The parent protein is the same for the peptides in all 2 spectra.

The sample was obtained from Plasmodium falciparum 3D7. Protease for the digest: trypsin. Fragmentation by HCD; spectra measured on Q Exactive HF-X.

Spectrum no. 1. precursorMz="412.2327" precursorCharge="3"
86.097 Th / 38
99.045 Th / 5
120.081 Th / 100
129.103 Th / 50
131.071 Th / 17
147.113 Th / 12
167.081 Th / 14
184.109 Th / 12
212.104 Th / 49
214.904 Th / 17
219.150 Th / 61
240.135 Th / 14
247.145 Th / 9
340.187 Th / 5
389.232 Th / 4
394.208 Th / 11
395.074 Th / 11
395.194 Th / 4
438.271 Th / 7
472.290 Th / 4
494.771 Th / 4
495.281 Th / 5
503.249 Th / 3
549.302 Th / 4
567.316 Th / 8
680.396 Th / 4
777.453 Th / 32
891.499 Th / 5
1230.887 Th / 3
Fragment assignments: F immonium at 120.081; a(2) at 219.150; y(1)-H2O at 129.103; PN internal at 212.104; L/I immonium at 86.097; y(6) at 777.453; y(1) at 147.113; PN-CO internal at 184.109; b(2) at 247.145; y(4) at 567.316; y(3) at 438.271; PIE internal at 340.187; y(7) at 891.499; y(5) at 680.396; y(4)-H2O at 549.302; y(6)++ at 389.232; y(8)++ at 494.771; PIEY internal at 503.249
Best candidate: FVPNPIEYKK
Reliability: very strong

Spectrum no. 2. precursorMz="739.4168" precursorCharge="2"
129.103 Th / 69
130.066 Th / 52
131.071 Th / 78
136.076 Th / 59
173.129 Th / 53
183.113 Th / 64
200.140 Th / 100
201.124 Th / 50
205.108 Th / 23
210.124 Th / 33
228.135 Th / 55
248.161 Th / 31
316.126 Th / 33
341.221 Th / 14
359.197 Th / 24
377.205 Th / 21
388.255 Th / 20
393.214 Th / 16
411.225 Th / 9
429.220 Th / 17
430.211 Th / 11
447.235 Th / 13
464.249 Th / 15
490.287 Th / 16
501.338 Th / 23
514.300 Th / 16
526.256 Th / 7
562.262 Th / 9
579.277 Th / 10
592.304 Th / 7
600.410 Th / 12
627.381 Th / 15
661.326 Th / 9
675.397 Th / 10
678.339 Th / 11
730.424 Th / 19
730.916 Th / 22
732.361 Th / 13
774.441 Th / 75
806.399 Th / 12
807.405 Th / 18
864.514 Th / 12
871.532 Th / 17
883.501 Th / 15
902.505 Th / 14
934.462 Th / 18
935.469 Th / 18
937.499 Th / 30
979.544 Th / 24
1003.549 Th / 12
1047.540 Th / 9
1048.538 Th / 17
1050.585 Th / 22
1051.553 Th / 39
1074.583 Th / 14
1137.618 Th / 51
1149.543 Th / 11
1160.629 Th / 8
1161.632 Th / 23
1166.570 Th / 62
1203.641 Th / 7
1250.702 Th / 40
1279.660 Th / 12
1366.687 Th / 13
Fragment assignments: a(2) at 200.140; y(1)-H2O at 129.103; Y immonium at 136.076; b(2) at 228.135; y(11) at 1137.618; y(2)-NH3 at 201.124; y(12) at 1250.702; b(2)-H2O at 210.124; y(9) at 979.544; y(5) at 501.338; prec-NH3++ at 730.916; y(10) at 1050.585; y(4) at 388.255; prec-H2O++ at 730.424; b(3) at 341.221; y(8) at 864.514; y(6) at 600.410; y(13)++ at 675.397; b(4)-NH3 at 411.225; b(11) at 1203.641
Best candidate: QVISADTYVLIGAK
Reliability: very strong
Likely co-fragmented peptide: WELLQQVDTSTR (2+), giving y(4) at 464.249; y(5) at 579.277; y(6) at 678.339; y(7) at 806.399; y(8) at 934.462; y(9) at 1047.540; y(10) at 1160.629

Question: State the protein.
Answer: Tudor staphylococcal nuclease (PF3D7_1136300, Q8II01).

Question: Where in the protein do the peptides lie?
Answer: QVISADTYVLIGAK (10-23), FVPNPIEYKK (372-381).

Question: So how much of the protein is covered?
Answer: 24 of the 1098 residues, or 2%.